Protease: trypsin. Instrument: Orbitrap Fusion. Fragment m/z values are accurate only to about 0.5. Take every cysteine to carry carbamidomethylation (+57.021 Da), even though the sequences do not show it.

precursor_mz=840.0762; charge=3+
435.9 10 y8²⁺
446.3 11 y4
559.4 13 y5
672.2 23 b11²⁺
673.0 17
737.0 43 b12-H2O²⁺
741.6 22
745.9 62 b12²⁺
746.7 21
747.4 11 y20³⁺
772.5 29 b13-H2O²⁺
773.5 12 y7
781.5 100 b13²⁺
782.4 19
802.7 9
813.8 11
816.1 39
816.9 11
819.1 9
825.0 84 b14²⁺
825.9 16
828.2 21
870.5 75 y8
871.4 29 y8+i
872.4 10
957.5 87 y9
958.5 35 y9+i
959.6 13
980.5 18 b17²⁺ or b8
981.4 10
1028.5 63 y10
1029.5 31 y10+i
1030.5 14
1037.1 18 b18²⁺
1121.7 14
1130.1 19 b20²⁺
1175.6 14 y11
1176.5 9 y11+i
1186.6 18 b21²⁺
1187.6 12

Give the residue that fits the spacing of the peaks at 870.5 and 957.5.
The residue mass of serine (S) is 87.0, which matches the gap of 87.0.

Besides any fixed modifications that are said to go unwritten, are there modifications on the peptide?
No.

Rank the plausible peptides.
YDPDRGFEFDTFASPTIIGEIK (99%)

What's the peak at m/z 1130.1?
The ion observed at m/z 1130.1 is b20²⁺. It represents the first 20 residues (YDPDRGFEFDTFASPTIIGE), charge 2+.

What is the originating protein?
RNA polymerase subunit sigma-70 (B2M23_11790, A0AAC9QV96), residues 71 to 92.

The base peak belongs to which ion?
The peak at m/z 781.5 is the ion b13²⁺, which here means the first 13 residues (YDPDRGFEFDTFA), charge 2+.

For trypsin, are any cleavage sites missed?
Yes; the enzyme missed 1, after R5.